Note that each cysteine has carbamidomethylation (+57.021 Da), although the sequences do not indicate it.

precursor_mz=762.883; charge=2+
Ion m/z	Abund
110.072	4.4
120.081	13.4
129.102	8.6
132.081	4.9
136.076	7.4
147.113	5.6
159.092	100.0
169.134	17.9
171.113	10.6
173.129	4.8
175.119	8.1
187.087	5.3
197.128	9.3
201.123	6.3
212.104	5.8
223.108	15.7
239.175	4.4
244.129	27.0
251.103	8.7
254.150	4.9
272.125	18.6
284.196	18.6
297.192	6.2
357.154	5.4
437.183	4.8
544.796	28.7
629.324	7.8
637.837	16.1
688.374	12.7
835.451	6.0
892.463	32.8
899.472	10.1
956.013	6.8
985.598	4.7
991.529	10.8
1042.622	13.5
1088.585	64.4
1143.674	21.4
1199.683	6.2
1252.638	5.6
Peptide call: SYWPVGFGQLTNR - 99%
PTMs: none | Elemental formula: C71H101N19O19 | Calculated monoisotopic mass: 1523.7521 Da | Cleavages seen: 6 of 12 | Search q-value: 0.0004 | Organism: Psylliodes chrysocephalus | Observed mass: 1523.751 Da
Fragment ions: 120.081 imm(F), 136.076 imm(Y), 159.092 imm(W), 169.134 internal PV-CO, 175.119 y1, 197.128 internal PV, 223.108 a2, 251.103 b2, 254.150 internal PVG, 437.183 b3, 544.796 y10++, 629.324 y11-NH3++, 637.837 y11++, 688.374 y6, 892.463 y8, 991.529 y9, 1088.585 y10
Another precursor seems to contribute: VALVTGGASGIGLAIVK, 2+, precursor 763.47. Ions: 147.113 y1, 171.113 b2, 284.196 b3, 985.598 y11, 1042.622 y12, 1143.674 y13

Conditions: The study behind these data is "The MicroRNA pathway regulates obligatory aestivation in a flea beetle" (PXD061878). The analysed material came from Psylliodes chrysocephalus. Experimental condition: material: whole body, adult females (pool of 4). Cleaved with trypsin. The instrument was Q Exactive, and the fragmentation method was HCD.